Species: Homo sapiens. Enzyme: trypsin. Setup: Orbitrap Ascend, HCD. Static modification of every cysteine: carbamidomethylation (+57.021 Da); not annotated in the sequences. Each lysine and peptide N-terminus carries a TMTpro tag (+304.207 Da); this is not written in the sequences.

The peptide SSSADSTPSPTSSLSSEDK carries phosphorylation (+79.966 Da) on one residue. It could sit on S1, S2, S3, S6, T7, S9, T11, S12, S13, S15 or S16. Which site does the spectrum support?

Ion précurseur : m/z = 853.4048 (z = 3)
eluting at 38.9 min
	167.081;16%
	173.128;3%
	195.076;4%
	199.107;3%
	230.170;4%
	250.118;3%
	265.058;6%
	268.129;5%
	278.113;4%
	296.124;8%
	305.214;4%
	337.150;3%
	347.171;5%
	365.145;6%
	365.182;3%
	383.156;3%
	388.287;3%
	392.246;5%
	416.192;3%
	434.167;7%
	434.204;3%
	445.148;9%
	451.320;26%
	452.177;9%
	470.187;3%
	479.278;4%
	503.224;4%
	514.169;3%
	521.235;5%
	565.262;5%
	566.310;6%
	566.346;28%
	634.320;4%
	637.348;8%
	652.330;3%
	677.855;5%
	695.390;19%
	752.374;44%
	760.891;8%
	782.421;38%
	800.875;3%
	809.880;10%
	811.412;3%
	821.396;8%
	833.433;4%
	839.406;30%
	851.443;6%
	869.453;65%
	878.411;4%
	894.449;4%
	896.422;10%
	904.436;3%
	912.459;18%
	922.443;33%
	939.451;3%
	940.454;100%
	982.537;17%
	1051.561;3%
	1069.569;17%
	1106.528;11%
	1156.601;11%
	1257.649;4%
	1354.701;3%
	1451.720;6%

On the basis of y(12)(2+) at 809.880 and b(7) at 940.454, the site that fits is S9, not T7. The assignment to S9 agrees with y(10)(2+) at 677.855, y(9) at 1257.649 and y(10) at 1354.701, while the assignment to T11 does not. The ions y(12)(2+) at 809.880, b(6) at 839.406 and b(7) at 940.454 fit S9 and not S6. Assigned site S9: SSSADSTPS(ph)PTSSLSSEDK.

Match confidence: firm, 99%
Assigned peaks: 940.45: b(7) | 869.45: y(5) | 752.37: b(5) | 782.42: y(4) | 922.44: b(7)-H2O | 839.41: b(6) | 566.35: y(2) | 451.32: y(1) | 695.39: y(3) | 912.46: a(7) | 982.54: y(6) | 1069.57: y(7) | 1106.53: b(9)-H3PO4 | 1156.60: y(8) | 809.88: y(12)(2+) | 637.35: b(4) | 821.40: b(6)-H2O | 760.89: y(12)-H3PO4(2+) | 265.06: internal PS(ph) | 851.44: y(5)-H2O | 566.31: b(3) | 392.25: b(1) | 677.86: y(10)(2+) | 305.21: intact tag | 1257.65: y(9) | 479.28: b(2) | 1354.70: y(10) | 1051.56: y(7)-H2O | 800.88: y(12)-H2O(2+) | 199.11: internal TP | 811.41: y(13)-H3PO4(2+)